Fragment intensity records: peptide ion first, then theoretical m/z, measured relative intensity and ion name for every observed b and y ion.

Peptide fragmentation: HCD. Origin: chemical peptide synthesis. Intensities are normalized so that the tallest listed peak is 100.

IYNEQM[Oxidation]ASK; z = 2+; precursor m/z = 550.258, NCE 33
[
	{147.113, 8%} y1
	{234.145, 10%} y2
	{277.155, 19%} b2
	{305.182, 8%} y3
	{391.198, 4%} b3
	{452.217, 15%} y4
	{493.716, 4%} y8^2
	{520.240, 2%} b4
	{580.276, 14%} y5
	{709.319, 24%} y6
	{823.361, 100%} y7
	{986.425, 47%} y8
]

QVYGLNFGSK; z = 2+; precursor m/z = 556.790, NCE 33
[
	{147.113, 8%} y1
	{228.134, 19%} b2
	{234.145, 10%} y2
	{291.166, 22%} y3
	{391.198, 2%} b3
	{438.235, 28%} y4
	{443.227, 11%} y8^2
	{448.219, 5%} b4
	{552.278, 42%} y5
	{665.362, 21%} y6
	{722.383, 92%} y7
	{885.446, 100%} y8
	{966.468, 1%} b9
	{984.515, 6%} y9
]

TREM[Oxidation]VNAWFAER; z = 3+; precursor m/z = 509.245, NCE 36
[
	{175.119, 33%} y1
	{258.156, 3%} b2
	{261.637, 2%} y4^2
	{267.621, 7%} b4^2
	{304.162, 8%} y2
	{374.176, 2%} b6^2
	{375.199, 38%} y3
	{387.199, 11%} b3
	{409.695, 7%} b7^2
	{522.267, 100%} y4
	{534.234, 28%} b4
	{633.302, 15%} b5
	{708.346, 34%} y5
	{747.345, 14%} b6
	{779.383, 17%} y6
	{818.383, 21%} b7
	{893.426, 6%} y7
	{1004.462, 2%} b8
]

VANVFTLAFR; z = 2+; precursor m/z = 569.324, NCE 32
[
	{171.113, 17%} b2
	{175.119, 4%} y1
	{285.156, 45%} b3
	{322.187, 4%} y2
	{384.224, 6%} b4
	{393.224, 9%} y3
	{506.309, 10%} y4
	{607.356, 37%} y5
	{754.425, 100%} y6
	{853.493, 21%} y7
	{967.536, 32%} y8
	{1038.573, 14%} y9
]

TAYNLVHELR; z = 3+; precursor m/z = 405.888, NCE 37
[
	{173.092, 27%} b2
	{175.119, 49%} y1
	{277.656, 55%} y4^2
	{288.203, 79%} y2
	{327.190, 12%} y5^2
	{383.732, 3%} y6^2
	{417.246, 35%} y3
	{440.754, 3%} y7^2
	{554.305, 100%} y4
	{653.373, 57%} y5
	{766.457, 25%} y6
	{880.500, 21%} y7
]

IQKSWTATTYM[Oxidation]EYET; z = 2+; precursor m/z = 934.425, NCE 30
[
	{120.066, 10%} y1
	{242.150, 100%} b2
	{249.108, 15%} y2
	{370.245, 20%} b3
	{457.277, 28%} b4
	{643.356, 20%} b5
	{688.249, 10%} y5
	{728.842, 11%} b12^2
	{744.404, 28%} b6
	{815.441, 32%} b7
	{916.489, 22%} b8
	{1017.536, 17%} b9
	{1180.600, 17%} b10
	{1456.678, 13%} b12
]

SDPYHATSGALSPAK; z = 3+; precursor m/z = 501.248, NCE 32
[
	{147.113, 27%} y1
	{158.105, 2%} y3^2
	{201.621, 2%} y4^2
	{203.066, 76%} b2
	{218.150, 12%} y2
	{258.163, 4%} y5^2
	{293.682, 1%} y6^2
	{300.624, 1%} b5^2
	{315.203, 86%} y3
	{402.235, 63%} y4
	{451.751, 1%} y10^2
	{494.212, 1%} b10^2
	{515.319, 33%} y5
	{520.280, 100%} y11^2
	{586.356, 12%} y6
	{600.241, 4%} b5
	{601.812, 18%} y12^2
	{643.377, 27%} y7
	{650.338, 73%} y13^2
	{671.278, 2%} b6
	{707.852, 5%} y14^2
	{730.409, 29%} y8
	{772.326, 2%} b7
	{831.457, 32%} y9
	{902.494, 47%} y10
	{916.380, 2%} b9
	{987.417, 5%} b10
	{1039.553, 17%} y11
	{1202.616, 2%} y12
]

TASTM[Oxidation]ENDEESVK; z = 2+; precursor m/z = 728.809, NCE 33
[
	{147.113, 43%} y1
	{173.092, 100%} b2
	{246.181, 17%} y2
	{260.124, 22%} b3
	{333.213, 46%} y3
	{361.172, 4%} b4
	{462.256, 26%} y4
	{508.207, 5%} b5
	{548.727, 47%} y9^2
	{591.298, 28%} y5
	{599.251, 33%} y10^2
	{642.767, 18%} y11^2
	{678.285, 3%} y12^2
	{706.325, 29%} y6
	{820.368, 63%} y7
	{866.320, 2%} b8
	{949.411, 97%} y8
	{995.362, 1%} b9
	{1096.446, 53%} y9
	{1197.494, 23%} y10
	{1284.526, 41%} y11
	{1355.563, 2%} y12
]

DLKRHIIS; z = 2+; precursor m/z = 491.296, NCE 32
[
	{110.071, 6%} immonium H
	{219.134, 25%} y2
	{229.118, 4%} b2
	{325.690, 13%} b5^2
	{377.240, 13%} y6^2
	{382.232, 100%} b6^2
	{433.782, 30%} y7^2
	{438.774, 85%} b7^2
	{469.277, 2%} y4
	{513.314, 9%} b4
	{625.378, 19%} y5
	{650.373, 38%} b5
	{753.473, 21%} y6
	{763.457, 55%} b6
	{876.541, 2%} b7
]